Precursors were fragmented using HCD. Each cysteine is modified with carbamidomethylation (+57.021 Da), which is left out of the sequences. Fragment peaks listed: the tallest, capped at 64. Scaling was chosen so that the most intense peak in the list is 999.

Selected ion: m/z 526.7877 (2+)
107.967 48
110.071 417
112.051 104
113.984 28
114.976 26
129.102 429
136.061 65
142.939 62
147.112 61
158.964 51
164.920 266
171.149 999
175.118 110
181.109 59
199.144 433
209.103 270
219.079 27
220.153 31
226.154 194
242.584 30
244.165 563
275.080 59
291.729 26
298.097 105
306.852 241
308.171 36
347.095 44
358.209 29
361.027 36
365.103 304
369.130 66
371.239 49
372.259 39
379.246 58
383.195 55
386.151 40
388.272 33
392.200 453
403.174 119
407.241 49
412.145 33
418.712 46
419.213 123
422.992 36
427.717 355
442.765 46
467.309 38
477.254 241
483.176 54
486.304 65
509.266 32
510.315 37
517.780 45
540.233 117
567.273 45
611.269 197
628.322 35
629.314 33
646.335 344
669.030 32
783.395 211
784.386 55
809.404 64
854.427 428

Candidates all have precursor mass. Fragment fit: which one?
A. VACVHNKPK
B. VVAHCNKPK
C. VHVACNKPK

Choose B, VVAHCNKPK.

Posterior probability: 99%
Peak assignments:
- 110.071: immonium H
- 129.102: y1-H2O
- 147.112: y1
- 171.149: a2
- 181.109: int. AH-CO
- 199.144: b2
- 209.103: int. AH
- 226.154: y2-H2O
- 244.165: y2
- 275.080: int. CN
- 298.097: int. HC
- 308.171: int. VAH
- 369.130: int. AHC
- 372.259: y3
- 379.246: a4
- 392.200: y6 2+
- 403.174: int. CNK
- 407.241: b4
- 419.213: y7-NH3 2+
- 427.717: y7 2+
- 477.254: y8 2+
- 483.176: int. AHCN
- 486.304: y4
- 517.780: parent-H2O 2+
- 540.233: int. HCNK
- 567.273: b5
- 629.314: y5-NH3
- 646.335: y5
- 783.395: y6
- 809.404: b7
- 854.427: y7